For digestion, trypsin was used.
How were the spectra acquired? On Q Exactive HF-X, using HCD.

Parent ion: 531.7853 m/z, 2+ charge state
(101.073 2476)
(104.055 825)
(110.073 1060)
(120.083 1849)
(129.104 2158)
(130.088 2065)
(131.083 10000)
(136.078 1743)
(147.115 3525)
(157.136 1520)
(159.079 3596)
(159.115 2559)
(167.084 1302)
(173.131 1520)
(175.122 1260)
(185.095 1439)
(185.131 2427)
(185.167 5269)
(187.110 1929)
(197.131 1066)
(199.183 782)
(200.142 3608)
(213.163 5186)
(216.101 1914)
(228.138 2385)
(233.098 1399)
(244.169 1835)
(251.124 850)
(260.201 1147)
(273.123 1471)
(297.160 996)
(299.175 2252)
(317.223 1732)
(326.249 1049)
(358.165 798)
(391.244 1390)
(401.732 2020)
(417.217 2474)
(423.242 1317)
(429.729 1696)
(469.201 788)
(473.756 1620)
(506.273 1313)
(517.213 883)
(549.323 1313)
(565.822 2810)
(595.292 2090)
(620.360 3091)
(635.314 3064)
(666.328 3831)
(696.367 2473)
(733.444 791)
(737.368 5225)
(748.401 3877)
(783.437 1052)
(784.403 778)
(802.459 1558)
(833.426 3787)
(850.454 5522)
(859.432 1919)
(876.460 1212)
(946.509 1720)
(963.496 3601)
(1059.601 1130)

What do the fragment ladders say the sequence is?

A neutral mass of 1061.556 Da follows from the precursor at m/z 531.7853 with charge 2+.

y series, read from the C-terminus, beginning at water plus a proton (19.018):
y1 147.115: +128.097 = K
y2 260.201: +113.086 = L/I
y3 391.244: +131.043 = M
y4 506.273: +115.029 = D
y5 635.314: +129.041 = E
y6 748.401: +113.087 = L/I
y7 876.460: +128.059 = Q
y8 963.496: +87.036 = S
The last y ion falls 99.07 short of MH+, which corresponds to V

The spectrum matches VSQIEDMLK, whose calculated mass is 1061.543 Da. The steps do not tell L from I, so the letters chosen there are not shown by the ladders.

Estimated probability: 99%
Labelled peaks: 748.401 = y6+, 963.496 = y8+, 147.115 = y1+, 635.314 = y5+, 159.115 = a2+, 101.073 = imm(Q), 129.104 = y1-H2O+, 130.088 = y1-NH3+, 187.110 = b2+, 859.432 = y7-NH3+, 429.729 = y7-H2O++, 391.244 = y3+, 506.273 = y4+, 876.460 = y7+, 260.201 = y2+, 297.160 = b3-H2O+, 104.055 = imm(M), 358.165 = internal-IED
Likely interfering peptide: VLLAAGDTFR/2 at m/z 531.81, with 175.122 = y1+, 213.163 = b2+, 326.249 = b3+, 423.242 = y3+, 595.292 = y5+, 666.328 = y6+, 737.368 = y7+, 850.454 = y8+